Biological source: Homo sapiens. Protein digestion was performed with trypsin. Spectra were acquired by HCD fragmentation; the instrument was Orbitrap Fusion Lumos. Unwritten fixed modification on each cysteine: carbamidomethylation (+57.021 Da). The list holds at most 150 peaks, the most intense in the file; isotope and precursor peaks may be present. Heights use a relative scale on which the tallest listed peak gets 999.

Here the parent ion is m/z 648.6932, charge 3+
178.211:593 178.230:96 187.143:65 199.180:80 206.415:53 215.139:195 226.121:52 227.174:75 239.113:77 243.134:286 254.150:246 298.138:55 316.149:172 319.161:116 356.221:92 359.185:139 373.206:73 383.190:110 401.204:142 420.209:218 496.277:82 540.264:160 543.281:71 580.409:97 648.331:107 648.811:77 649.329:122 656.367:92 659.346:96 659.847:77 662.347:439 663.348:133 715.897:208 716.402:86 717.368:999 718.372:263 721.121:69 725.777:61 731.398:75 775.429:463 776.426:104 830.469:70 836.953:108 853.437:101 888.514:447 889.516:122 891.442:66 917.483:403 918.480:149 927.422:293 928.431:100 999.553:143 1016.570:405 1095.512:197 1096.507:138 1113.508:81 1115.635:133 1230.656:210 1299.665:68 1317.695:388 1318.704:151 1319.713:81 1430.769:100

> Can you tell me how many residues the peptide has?
Length: 17 residues.

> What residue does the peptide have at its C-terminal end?
Lysine, K.

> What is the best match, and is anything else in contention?
GTIEILSDVQLIK[GG]TGDK - firm, 99%

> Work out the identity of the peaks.
ion	m/z
TI-CO internal	187.143
IL-CO internal	199.180
TI internal	215.139
IL internal	227.174
IE internal	243.134
b3-H2O	254.150
LSD-H2O internal	298.138
LSD internal	316.149
y3	319.161
a4	373.206
b4-H2O	383.190
b4	401.204
y4	420.209
b5-H2O	496.277
y11++	659.346
y11++ isotope	659.847
y5	662.347
y5 isotope	663.348
y12++	715.897
y12++ isotope	716.402
y6	775.429
y6 isotope	776.426
y14++	836.953
y7	888.514
y7 isotope	889.516
y8-NH3	999.553
y8	1016.570
y9	1115.635
y10	1230.656
y11-H2O	1299.665
y11	1317.695
y11 isotope	1318.704
y11 2nd isotope	1319.713
y12	1430.769

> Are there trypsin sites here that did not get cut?
The peptide contains none.